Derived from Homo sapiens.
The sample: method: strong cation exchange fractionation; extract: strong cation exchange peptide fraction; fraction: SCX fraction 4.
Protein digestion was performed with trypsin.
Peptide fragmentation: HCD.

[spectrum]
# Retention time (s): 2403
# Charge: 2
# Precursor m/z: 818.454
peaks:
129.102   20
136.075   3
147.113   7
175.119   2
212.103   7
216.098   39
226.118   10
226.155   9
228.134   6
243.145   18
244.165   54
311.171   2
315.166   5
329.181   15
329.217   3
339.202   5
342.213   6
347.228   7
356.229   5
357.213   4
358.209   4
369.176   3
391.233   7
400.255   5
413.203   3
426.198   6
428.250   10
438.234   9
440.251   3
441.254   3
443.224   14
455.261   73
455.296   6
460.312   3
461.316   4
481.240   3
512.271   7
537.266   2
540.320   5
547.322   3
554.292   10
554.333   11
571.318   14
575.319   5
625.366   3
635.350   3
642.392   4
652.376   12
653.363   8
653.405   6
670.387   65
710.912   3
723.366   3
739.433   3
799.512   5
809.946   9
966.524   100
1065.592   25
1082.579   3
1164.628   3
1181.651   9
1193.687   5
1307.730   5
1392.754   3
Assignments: 129.102 y1-H2O | 147.113 y1 | 212.103 int(PN) | 216.098 b2 | 226.155 y2-H2O | 228.134 int(NL) | 243.145 int(NK) | 244.165 y2 | 311.171 b3-H2O | 329.181 b3 | 342.213 int(NKV) | 356.229 int(LNK) | 358.209 y3 | 413.203 int(VPSE) | 426.198 b4-NH3 | 438.234 y4-NH3 | 443.224 b4 | 455.261 y4 | 455.296 int(LNKV) | 512.271 int(PSEVV) | 554.292 b5-NH3 | 554.333 y5 | 571.318 b5 | 642.392 a6 | 652.376 b6-H2O | 653.363 b6-NH3 | 670.387 b6 | 710.912 y13++ | 809.946 parent-NH3++ | 966.524 y9 | 1065.592 y10 | 1082.579 b10 | 1164.628 b11-NH3 | 1181.651 b11 | 1193.687 y11 | 1307.730 y12 | 1392.754 b13
Best hit: TNLNKVPSEVVPNPK
Assignment confidence: secure
Molecular formula: C72H122N20O23
Protein: Nascent polypeptide-associated complex subunit alpha, muscle-specific form (NACA, E9PAV3)
Protein positions: 186-200
Protein's organism: Homo sapiens
Stretches of unproven order: T1-N2, P7-V10